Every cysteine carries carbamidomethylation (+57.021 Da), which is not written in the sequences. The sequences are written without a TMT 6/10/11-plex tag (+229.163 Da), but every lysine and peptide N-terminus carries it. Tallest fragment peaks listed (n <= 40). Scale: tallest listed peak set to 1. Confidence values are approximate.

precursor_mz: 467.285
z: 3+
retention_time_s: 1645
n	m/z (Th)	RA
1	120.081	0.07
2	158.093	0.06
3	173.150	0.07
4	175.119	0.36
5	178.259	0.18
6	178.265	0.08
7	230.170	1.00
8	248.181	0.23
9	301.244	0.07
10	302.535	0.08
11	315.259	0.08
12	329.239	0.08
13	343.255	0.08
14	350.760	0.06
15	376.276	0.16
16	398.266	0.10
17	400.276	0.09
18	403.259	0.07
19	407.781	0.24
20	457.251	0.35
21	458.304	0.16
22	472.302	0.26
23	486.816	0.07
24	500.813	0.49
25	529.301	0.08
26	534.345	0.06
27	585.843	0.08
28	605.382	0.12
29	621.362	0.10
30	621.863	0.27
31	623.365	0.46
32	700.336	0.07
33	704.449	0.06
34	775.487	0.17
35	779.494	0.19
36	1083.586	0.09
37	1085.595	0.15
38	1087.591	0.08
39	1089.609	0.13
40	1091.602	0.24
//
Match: LKNEGPQR, 0.99
PTMs: only the fixed ones
Bond coverage: 6 of 7
Neutral mass: 1398.833 Da
Order not shown by the fragments: P6-Q7
Fragment ions:
| m/z | ion |
|---|---|
| 175.119 | y1 |
| 457.251 | y4 |
| 700.336 | y6 |
| 529.301 | y7++ |
| 343.255 | b1 |
| 350.760 | b2++ |
| 407.781 | b3++ |
| 472.302 | b4++ |
| 500.813 | b5++ |
| 158.093 | y1-NH3 |
| 315.259 | a1 |
| 230.170 | tag ion |

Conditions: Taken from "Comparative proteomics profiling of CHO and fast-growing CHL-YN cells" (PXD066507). The sample material stems from Cricetulus griseus. Recorded for this sample: tmt channels: CHO-K1-IgG cells, CHL-YN-IgG cells, lung tissue (triplicates); fraction: 12. enzyme=trypsin. How were the spectra acquired? On Orbitrap Fusion Lumos, using HCD.